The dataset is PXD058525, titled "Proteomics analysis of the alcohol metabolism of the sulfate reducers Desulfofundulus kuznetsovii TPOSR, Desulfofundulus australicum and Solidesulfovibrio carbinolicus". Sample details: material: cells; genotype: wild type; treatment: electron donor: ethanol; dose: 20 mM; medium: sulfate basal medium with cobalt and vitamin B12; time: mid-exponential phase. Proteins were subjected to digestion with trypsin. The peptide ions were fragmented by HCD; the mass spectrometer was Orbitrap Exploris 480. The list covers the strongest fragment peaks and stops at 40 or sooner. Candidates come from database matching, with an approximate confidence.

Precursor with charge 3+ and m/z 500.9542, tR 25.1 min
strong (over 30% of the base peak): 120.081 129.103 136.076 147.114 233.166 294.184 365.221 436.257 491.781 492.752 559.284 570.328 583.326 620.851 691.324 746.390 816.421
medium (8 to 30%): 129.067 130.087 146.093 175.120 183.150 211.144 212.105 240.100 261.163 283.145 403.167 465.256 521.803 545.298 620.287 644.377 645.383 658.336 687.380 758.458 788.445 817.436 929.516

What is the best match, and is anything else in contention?
FLTPLLEKPSAER, 0.99

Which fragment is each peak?
120.081 [imm. F] | 559.284 [y5+] | 233.166 [a2+] | 570.328 [y10++] | 620.851 [y11++] | 816.421 [y7+] | 261.163 [b2+] | 929.516 [y8+] | 687.380 [y6+] | 175.120 [y1+] | 521.803 [y9++] | 465.256 [y8++]
Looks chimeric with: QQYFAAFK/2 at m/z 501.76, with 147.114 [y1+] | 294.184 [y2+] | 365.221 [y3+] | 436.257 [y4+] | 583.326 [y5+] | 746.390 [y6+]